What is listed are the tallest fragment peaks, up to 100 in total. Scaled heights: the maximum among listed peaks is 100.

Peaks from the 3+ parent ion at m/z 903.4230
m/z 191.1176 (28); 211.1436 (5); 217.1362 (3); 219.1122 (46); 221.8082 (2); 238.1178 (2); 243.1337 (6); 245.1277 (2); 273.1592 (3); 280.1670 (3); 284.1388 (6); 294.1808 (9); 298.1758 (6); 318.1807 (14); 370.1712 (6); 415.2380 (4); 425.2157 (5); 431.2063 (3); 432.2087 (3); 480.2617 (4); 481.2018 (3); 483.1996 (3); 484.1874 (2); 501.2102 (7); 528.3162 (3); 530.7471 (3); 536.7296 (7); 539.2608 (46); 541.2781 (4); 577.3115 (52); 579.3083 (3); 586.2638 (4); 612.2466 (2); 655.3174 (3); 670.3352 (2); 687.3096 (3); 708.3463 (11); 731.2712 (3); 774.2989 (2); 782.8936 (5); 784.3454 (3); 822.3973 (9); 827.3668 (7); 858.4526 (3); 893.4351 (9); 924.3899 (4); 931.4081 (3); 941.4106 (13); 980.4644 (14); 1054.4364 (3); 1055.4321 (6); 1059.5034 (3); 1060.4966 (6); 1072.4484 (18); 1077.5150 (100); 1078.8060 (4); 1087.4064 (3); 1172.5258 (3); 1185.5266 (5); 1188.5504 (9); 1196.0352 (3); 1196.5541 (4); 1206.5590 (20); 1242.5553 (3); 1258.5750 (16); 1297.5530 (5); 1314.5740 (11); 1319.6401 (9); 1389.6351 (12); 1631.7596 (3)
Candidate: AFVPISGWNGDNMLEPSANMPWFK
Reliability: near certain
PTMs: none | Neutral mass: 2707.247 Da | Peptide ends: one end was not made by the enzyme | Residues the ladder does not order: A1-F2, S6-W8, N9-N12, F23-K24
Identified fragments: y9 = 1077.5150; y4 = 577.3115; b2 = 219.1122; y9^2 = 539.2608; a2 = 191.1176; y10 = 1206.5590; b12 = 1258.5750; b3 = 318.1807; y8 = 980.4644; b13 = 1389.6351; y5 = 708.3463; y7 = 893.4351; y2 = 294.1808; y11 = 1319.6401; y6 = 822.3973; y10-H2O = 1188.5504; internal PSANM = 501.2102; internal PSAN = 370.1712; y9-NH3 = 1060.4966; internal PW = 284.1388; internal PIS = 298.1758; internal LE = 243.1337; internal PI = 211.1436; y3 = 480.2617; internal PISGW = 541.2781; b4 = 415.2380; internal PISGWN = 655.3174; b5 = 528.3162; b15 = 1631.7596; y21^2 = 1196.0352; internal PIS-H2O = 280.1670; y9-NH3^2 = 530.7471; internal PWF = 431.2063; b8 = 858.4526; y9-H2O = 1059.5034

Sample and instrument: The analysed material came from Cricetulus griseus. Conditions of this sample: strain: CHO-K1 (monoclonal antibody producing); material: cells; medium: SFM-II; treatment: temperature shift to 31 °C. The protein sample was treated with trypsin for digestion. The mass spectrometer used was Orbitrap Eclipse, with HCD as the fragmentation method.